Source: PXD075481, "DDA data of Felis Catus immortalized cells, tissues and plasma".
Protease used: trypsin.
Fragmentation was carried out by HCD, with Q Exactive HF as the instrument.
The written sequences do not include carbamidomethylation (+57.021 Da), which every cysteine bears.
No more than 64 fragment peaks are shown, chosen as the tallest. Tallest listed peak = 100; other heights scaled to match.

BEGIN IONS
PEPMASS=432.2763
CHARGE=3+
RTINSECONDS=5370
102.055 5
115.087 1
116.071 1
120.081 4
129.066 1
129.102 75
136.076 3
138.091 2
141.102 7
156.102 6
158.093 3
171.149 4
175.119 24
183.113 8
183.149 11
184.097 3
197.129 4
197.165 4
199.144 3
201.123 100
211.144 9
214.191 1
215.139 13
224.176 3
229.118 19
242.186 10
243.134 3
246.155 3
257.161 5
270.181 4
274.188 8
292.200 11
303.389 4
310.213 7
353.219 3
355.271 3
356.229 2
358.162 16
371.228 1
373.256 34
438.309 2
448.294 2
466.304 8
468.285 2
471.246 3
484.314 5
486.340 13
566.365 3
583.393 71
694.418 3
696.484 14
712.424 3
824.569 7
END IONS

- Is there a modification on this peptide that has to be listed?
  No, none.

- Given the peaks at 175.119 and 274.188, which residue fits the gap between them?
  The distance between the peaks is 99.069, which fits the residue mass of valine (V), 99.068.

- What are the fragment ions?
  175.119 is y1 +R, 274.188 is y2 +V, 373.256 is y3 +V, 486.340 is y4 +I, 583.393 is y5 +P, 292.200 is y5++, 696.484 is y6 +I, 824.569 is y7 +K, 229.118 is b2 +DL, 358.162 is b3 +E, 471.246 is b4 +I, 712.424 is b6 +KI, 158.093 is y1-NH3, 257.161 is y2-NH3, 356.229 is y3-NH3, 566.365 is y5-NH3, 694.418 is b6-H2O, 201.123 is a2, 171.149 is internal-VV-CO, 183.149 is internal-IP-CO, 199.144 is internal-VV, 211.144 is internal-IP, 214.191 is internal-IK-CO, 215.139 is internal-LE-CO, 242.186 is internal-IK, 243.134 is internal-LE, 310.213 is internal-PIV, 353.219 is internal-EIK-H2O, 355.271 is internal-IKI, 371.228 is internal-EIK, 484.314 is internal-LEIK, 102.055 is imm(E)

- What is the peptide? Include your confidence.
  DLEIKIPIVVR
Match probability: 99%

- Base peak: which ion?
  m/z 201.123 = a2; the first 2 residues (DL), charge 1+, minus CO.

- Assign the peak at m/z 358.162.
  The signal at m/z 358.162 is annotated b3: the first 3 residues (DLE), charge 1+.

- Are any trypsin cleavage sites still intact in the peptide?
  Total missed: 1 (after K5).

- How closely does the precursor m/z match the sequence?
  The mass error is +3.9 ppm, as the calculated m/z is 432.2746.